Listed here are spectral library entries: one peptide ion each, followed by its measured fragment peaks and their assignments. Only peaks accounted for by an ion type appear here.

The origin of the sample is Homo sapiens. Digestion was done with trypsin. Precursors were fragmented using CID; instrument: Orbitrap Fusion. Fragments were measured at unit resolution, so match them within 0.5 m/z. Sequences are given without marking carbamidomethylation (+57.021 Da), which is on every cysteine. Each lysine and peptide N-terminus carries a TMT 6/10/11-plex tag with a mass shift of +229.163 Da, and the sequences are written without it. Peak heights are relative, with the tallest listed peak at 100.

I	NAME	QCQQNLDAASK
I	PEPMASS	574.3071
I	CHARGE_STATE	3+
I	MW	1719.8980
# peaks
376.4 45 y1
377.4 6 y1 iso1
444.9 27 b5(2+)
463.4 69 y2
464.5 11 y2 iso1
501.4 94 b6(2+)
516.4 7 y3-H2O
518.5 3 b2
534.4 31 y3
535.6 6 y3 iso1
538.5 7 y8(2+)
550.2 28 b7-H2O(2+) or b7-NH3(2+)
559.0 52 b7(2+)
585.7 13 b8-H2O(2+) or b8-NH3(2+)
587.4 6 y4-H2O
594.5 84 b8(2+)
605.4 14 y4
630.0 100 b9(2+)
646.3 7 b3
664.5 10 b10-H2O(2+)
673.6 67 b10(2+)
720.3 20 y5
721.4 5 y5 iso1
774.5 10 b4
1001.5 6 b6
Confidence: very high